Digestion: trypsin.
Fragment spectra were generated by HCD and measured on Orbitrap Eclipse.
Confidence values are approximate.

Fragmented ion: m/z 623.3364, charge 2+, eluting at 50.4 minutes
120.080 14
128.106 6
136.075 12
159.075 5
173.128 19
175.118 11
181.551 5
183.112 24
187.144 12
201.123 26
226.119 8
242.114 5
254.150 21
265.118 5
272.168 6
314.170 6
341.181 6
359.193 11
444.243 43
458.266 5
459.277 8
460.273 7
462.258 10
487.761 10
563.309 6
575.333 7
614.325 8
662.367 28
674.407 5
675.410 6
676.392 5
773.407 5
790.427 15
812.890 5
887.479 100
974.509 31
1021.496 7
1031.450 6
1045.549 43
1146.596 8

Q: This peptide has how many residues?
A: Length: 12 residues.

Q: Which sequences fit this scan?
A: VTASPQSLCALR
Estimated probability: 99%

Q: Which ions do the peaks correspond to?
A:
159.075  int AS
173.128  a2
175.118  y1
183.112  b2-H2O
201.123  b2
226.119  int PQ
254.150  b3-H2O
341.181  b4-H2O
359.193  b4
444.243  y8++
487.761  y9++
575.333  y5
614.325  p-H2O++
662.367  y6
773.407  y7-NH3
790.427  y7
887.479  y8
974.509  y9
1045.549  y10
1146.596  y11

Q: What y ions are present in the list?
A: y1, y5, y6, y7, y8, y9, y10 and y11.

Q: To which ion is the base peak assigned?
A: Ion y8 is the peak at m/z 887.479: the last 8 residues (PQSLCALR), charge 1+.

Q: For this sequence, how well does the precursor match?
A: Referenced to the computed m/z of 623.3346, the error is +2.8 ppm.

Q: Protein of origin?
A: Alpha-2-macroglobulin (A2M, Q7SIH1, Bos taurus), residues 587 to 598.